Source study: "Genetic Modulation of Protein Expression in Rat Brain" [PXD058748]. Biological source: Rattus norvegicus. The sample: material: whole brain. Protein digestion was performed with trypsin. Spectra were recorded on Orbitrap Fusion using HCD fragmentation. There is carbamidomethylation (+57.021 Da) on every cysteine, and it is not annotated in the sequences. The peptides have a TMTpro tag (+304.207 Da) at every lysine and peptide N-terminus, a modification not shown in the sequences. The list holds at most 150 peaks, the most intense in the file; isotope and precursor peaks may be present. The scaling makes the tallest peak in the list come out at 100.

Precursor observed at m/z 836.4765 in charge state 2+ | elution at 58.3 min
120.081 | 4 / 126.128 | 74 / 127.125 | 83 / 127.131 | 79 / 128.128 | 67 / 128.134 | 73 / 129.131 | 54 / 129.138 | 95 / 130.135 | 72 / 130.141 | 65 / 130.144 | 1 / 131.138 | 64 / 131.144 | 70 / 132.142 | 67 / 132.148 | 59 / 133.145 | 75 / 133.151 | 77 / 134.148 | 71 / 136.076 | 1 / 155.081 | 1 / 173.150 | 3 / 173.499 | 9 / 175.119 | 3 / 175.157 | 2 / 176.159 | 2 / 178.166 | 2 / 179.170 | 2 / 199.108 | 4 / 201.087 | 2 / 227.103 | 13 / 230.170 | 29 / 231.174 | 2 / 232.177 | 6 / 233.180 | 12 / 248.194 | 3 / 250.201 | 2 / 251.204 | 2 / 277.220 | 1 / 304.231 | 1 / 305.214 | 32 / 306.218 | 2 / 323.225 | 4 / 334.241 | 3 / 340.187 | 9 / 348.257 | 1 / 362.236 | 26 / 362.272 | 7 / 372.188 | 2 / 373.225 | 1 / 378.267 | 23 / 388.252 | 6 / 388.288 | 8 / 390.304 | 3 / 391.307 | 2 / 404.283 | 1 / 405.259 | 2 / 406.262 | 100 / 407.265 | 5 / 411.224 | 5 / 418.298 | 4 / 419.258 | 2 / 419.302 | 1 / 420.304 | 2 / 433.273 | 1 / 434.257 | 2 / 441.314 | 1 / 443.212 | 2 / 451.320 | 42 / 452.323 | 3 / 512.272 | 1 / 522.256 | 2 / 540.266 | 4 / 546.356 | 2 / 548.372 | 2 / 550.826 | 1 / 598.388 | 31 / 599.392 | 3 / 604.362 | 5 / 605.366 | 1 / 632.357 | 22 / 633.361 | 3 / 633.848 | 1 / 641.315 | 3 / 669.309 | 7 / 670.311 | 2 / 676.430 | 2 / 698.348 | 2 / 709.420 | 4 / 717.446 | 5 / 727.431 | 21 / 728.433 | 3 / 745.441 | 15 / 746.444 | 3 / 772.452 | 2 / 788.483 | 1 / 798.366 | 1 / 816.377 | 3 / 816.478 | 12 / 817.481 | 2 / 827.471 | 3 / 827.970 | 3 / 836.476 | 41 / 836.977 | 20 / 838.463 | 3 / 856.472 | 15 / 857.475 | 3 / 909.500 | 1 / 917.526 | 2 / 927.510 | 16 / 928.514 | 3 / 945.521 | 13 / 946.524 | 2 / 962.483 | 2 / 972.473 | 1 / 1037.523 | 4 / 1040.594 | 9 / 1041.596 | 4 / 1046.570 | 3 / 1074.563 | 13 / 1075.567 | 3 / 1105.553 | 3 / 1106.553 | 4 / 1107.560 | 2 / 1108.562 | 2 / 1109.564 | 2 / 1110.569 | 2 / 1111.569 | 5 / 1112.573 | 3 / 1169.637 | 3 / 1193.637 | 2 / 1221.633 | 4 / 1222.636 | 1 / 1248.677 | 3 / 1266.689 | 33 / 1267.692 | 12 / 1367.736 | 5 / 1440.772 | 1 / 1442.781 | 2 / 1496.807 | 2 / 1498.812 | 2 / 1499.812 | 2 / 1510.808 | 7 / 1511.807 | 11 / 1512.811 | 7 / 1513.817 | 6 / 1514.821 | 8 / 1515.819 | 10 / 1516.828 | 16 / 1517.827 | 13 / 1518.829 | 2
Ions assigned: 451.320 is y1 +K, 598.388 is y2 +F, 727.431 is y3 +E, 856.472 is y4 +E, 927.510 is y5 +A, 1040.594 is y6 +L, 1169.637 is y7 +E, 1266.689 is y8 +P, 633.848 is y8^2, 406.262 is b1 +T, 632.357 is b3 +PE, 745.441 is b4 +L, 816.478 is b5 +A, 945.521 is b6 +E, 1074.563 is b7 +E, 1221.633 is b8 +F, 709.420 is y3-H2O, 838.463 is y4-H2O, 909.500 is y5-H2O, 1248.677 is y8-H2O, 378.267 is a1, 604.362 is a3, 717.446 is a4, 788.483 is a5, 917.526 is a6, 1046.570 is a7, 1193.637 is a8, 827.471 is prec-H2O^2, 836.476 is prec^2, 199.108 is internal PE-CO, 201.087 is internal AE, 227.103 is internal PE, 340.187 is internal PEL, 411.224 is internal PELA, 443.212 is internal ELAE, 540.266 is internal PELAE, 669.309 is internal PELAEE, 120.081 is F immonium, 305.214 is cleaved tag, 126.128 is tag reporter, 127.125 is tag reporter, 127.131 is tag reporter, 128.128 is tag reporter, 128.134 is tag reporter, 129.131 is tag reporter, 129.138 is tag reporter, 130.135 is tag reporter, 130.141 is tag reporter, 130.144 is tag reporter, 131.138 is tag reporter, 131.144 is tag reporter, 132.142 is tag reporter, 132.148 is tag reporter, 133.145 is tag reporter, 133.151 is tag reporter, 134.148 is tag reporter, 306.218 is cleaved tag+i, 407.265 is b1+i, 452.323 is y1+i, 599.392 is y2+i, 605.366 is a3+i, 633.361 is b3+i, 670.311 is internal PELAEE+i, 728.433 is y3+i, 746.444 is b4+i, 817.481 is b5+i, 827.970 is prec-H2O^2+i, 836.977 is prec^2+i, 857.475 is y4+i, 928.514 is y5+i, 946.524 is b6+i, 1041.596 is y6+i, 1075.567 is b7+i, 1222.636 is b8+i, 1267.692 is y8+i
ID: TPELAEEFK
ID confidence: 99%
Modified residues: only the fixed ones
Precursor mass error: +0.5 ppm
Share of listed intensity explained: 85%
Bonds covered: 8 of 8
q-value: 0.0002
Source protein: E3 SUMO-protein ligase RanBP2 (Ranbp2, A0A8I5YC36)
Precursor neutral mass: 1670.938 Da
Residues the ladder does not order: none